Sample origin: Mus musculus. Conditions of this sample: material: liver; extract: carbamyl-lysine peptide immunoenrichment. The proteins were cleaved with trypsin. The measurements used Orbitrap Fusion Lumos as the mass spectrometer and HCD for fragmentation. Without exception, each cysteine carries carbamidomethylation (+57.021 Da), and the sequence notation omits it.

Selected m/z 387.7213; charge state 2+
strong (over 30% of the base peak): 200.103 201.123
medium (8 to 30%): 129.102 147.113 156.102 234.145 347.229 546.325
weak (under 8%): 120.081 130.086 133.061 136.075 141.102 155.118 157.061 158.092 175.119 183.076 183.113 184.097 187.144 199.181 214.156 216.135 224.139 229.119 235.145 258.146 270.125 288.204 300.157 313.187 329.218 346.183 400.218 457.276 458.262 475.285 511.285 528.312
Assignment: DIAQLSK, near certain
PTMs: none
Formula: C33H59N9O12
Mass error: -0.3 ppm
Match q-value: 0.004
Source protein: Regulator of microtubule dynamics protein 1 (Rmdn1, Q9DCV4)
Protein positions: 122-128
Species: Mus musculus
Neutral mass: 773.428 Da
Residues the ladder does not order: D1-I2
Annotated peaks: 129.10 y1-H2O, 130.09 y1-NH3, 147.11 y1, 200.10 internal-AQ, 201.12 a2, 216.14 y2-H2O, 229.12 b2, 234.15 y2, 300.16 b3, 313.19 internal-IAQ, 329.22 y3-H2O, 347.23 y3, 400.22 internal-AQLS, 457.28 y4-H2O, 458.26 y4-NH3, 475.29 y4, 528.31 y5-H2O, 546.33 y5